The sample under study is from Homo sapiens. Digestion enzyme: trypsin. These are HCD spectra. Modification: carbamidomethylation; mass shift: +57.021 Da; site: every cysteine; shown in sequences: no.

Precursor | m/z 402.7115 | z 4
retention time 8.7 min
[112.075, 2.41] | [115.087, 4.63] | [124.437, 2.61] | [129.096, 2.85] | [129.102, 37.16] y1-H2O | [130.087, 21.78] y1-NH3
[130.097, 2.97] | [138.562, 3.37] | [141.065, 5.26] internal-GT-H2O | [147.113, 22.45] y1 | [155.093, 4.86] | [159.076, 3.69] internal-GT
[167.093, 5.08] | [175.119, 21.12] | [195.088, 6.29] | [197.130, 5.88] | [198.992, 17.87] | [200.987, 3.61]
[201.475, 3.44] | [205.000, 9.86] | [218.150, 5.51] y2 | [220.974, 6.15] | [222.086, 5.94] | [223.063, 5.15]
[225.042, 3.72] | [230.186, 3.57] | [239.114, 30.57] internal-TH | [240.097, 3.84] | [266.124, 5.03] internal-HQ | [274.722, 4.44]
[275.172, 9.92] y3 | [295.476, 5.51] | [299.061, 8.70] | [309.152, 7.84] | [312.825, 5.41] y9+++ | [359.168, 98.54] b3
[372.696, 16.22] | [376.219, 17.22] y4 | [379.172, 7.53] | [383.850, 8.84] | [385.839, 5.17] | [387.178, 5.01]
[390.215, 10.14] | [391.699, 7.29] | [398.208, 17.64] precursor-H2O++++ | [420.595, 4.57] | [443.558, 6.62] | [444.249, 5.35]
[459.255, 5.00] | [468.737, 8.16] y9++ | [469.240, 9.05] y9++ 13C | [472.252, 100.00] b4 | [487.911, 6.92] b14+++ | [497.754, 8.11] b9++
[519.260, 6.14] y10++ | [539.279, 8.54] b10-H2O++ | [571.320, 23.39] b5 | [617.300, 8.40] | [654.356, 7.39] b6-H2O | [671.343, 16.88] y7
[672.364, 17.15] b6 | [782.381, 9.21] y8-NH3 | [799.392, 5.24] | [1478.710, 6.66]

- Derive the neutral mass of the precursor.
  Result 1606.817 Da; calc: (m/z − 1.00728) × 4.

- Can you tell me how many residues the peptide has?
  Number of residues: 15.

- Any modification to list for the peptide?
  The answer is no.

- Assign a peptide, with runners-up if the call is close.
  RSDLVTHQGTHTGAK (99%)

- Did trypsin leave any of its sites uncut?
  1 left uncut: after R1.